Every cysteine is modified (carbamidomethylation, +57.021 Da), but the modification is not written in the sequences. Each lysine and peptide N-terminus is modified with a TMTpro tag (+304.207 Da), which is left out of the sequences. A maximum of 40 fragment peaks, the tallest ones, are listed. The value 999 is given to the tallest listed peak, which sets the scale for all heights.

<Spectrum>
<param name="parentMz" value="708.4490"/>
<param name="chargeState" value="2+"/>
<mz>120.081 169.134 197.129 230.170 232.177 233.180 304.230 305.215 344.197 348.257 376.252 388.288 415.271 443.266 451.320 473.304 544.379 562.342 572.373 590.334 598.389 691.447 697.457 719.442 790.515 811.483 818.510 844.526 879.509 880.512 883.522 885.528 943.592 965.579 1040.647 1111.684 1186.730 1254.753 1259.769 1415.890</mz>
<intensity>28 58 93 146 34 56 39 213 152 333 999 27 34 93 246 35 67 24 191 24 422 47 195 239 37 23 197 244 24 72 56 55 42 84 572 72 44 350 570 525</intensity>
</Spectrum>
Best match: APVFVFK (secure, 99%)
Modifications: only the fixed ones; Elemental formula: C58[13C]14H112N10[15N]4O14; Precursor error: +0.1 ppm; Matched intensity: 76%; Bond coverage: 6 of 6; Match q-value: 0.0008; Protein's organism: Python bivittatus
Marked peaks:
ion	m/z
F immonium	120.081
internal PV-28	169.134
internal PV	197.129
whole tag	305.215
internal PVF	344.197
a1	348.257
b1	376.252
internal PVFV	443.266
y1	451.320
b2	473.304
a3	544.379
b3	572.373
internal PVFVF	590.334
y2	598.389
a4	691.447
y3	697.457
b4	719.442
a5	790.515
b5	818.510
y4	844.526
y5	943.592
b6	965.579
y6	1040.647
p	1415.890

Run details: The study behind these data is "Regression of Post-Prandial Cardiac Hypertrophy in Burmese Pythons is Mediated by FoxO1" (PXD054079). The sample was sourced from Python bivittatus. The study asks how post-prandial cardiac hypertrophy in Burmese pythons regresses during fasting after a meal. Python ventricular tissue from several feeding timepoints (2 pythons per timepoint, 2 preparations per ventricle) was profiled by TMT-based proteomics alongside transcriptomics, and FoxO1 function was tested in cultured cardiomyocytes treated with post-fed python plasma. Sample details: material: heart ventricle tissue; mixed: pooled feeding timepoints (TMT multiplex). Protein cleavage by trypsin. Note that the instrument was Q Exactive HF-X. These are deconvoluted peaks, so an ion of higher charge, the precursor included, can appear at its 1+ m/z.